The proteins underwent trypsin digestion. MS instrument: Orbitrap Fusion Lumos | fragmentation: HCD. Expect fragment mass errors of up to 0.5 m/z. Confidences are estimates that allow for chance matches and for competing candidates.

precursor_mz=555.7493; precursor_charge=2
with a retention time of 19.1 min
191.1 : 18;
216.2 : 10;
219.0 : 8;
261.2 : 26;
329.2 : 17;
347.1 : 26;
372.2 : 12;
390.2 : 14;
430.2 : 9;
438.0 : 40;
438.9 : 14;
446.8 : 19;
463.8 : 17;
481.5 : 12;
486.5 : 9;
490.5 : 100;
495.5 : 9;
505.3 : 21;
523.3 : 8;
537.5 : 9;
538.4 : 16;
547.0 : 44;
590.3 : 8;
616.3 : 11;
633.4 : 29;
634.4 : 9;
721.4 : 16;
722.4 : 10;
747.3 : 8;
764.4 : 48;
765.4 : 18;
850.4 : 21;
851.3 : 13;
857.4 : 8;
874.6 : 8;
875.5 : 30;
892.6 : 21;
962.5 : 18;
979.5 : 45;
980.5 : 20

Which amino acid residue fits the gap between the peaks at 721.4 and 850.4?
The distance between the peaks is 129.0, which fits the residue mass of glutamate (E), 129.0.

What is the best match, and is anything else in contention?
MSQMKDENK
Confidence: very high, 99%

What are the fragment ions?
490.5 (y8++), 764.4 (y6), 979.5 (y8), 547.0 (parent-H2O++), 438.0 (y7-H2O++), 633.4 (y5), 261.2 (y2), 347.1 (b3), 850.4 (b7), 892.6 (y7), 505.3 (y4), 980.5 (y8 isotope), 446.8 (y7++), 962.5 (y8-NH3), 191.1 (a2), 765.4 (y6 isotope), 329.2 (b3-H2O), 721.4 (b6), 390.2 (y3), 851.3 (b7 isotope), 372.2 (y3-H2O), 616.3 (y5-NH3), 634.4 (y5 isotope), 219.0 (b2), 874.6 (y7-H2O)

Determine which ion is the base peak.
The peak at m/z 490.5 comes from y8++, that is, the last 8 residues (SQMKDENK), charge 2+.